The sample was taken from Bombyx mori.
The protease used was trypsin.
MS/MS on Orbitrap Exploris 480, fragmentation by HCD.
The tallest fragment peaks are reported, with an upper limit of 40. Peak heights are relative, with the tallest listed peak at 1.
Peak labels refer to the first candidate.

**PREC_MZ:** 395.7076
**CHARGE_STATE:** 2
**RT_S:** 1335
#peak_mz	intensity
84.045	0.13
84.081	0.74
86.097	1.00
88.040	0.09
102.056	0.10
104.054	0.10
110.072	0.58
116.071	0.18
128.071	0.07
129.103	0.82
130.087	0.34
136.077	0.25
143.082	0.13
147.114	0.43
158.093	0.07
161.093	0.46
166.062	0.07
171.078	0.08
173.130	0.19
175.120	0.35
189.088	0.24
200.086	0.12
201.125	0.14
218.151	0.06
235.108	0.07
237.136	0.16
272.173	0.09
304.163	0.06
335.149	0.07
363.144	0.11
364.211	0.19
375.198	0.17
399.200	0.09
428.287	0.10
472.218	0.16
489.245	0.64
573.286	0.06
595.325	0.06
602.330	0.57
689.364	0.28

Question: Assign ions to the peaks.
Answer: 175.120 is y1 +R, 304.163 is y2 +E, 375.198 is y3 +A, 489.245 is y4 +N, 602.330 is y5 +L, 689.364 is y6 +S, 189.088 is b2 +TS, 158.093 is y1-17, 472.218 is y4-17, 171.078 is b2-18, 161.093 is a2, 173.130 is internal SL-28, 201.125 is internal SL, 84.045 is immonium E-18, 86.097 is immonium L/I, 102.056 is immonium E

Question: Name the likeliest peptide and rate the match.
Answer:
#1 TSLNAER | near certain